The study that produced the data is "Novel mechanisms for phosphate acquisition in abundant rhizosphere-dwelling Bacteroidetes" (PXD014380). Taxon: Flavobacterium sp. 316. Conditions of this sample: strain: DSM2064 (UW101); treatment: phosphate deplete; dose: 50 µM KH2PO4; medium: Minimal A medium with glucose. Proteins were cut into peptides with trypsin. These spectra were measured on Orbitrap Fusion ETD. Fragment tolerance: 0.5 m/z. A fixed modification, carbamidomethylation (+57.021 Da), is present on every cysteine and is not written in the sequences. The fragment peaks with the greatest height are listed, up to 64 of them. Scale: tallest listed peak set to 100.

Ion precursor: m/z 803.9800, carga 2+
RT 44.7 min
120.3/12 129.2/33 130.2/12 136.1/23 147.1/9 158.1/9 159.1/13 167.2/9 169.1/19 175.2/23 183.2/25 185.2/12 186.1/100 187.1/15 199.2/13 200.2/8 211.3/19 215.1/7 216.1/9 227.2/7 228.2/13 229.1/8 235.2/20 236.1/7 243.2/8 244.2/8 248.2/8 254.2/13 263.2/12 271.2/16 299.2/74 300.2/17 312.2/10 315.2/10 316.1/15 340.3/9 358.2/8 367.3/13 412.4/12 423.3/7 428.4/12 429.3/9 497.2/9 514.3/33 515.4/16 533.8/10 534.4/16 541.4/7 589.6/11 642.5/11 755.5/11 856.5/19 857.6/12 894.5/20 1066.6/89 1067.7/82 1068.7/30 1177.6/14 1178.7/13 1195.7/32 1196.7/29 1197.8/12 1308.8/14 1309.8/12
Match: ANIIEPITLKPLER
Confidence in the match: 99%
Molecular formula: C73H127N19O21
Calculated mass: 1605.9454 Da
Bonds covered: 9 of 13
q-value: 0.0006
Protein match: Deoxyuridine 5'-triphosphate nucleotidohydrolase (dut, A0A1G5BW74)
Position in protein: 28-41
Residues whose order the peaks leave open: A1-N2, P6-I7, P11-E13
Peak assignments:
158.1  a2 or y1-17
169.1  b2-17
175.2  y1
186.1  b2
271.2  a3
299.2  b3
412.4  b4
514.3  y4
533.8  y9^2+
541.4  b5
642.5  y5
755.5  y6
856.5  y7
857.6  y7 isotope
1066.6  y9
1195.7  y10
1196.7  y10 isotope
1308.8  y11
1309.8  y11 isotope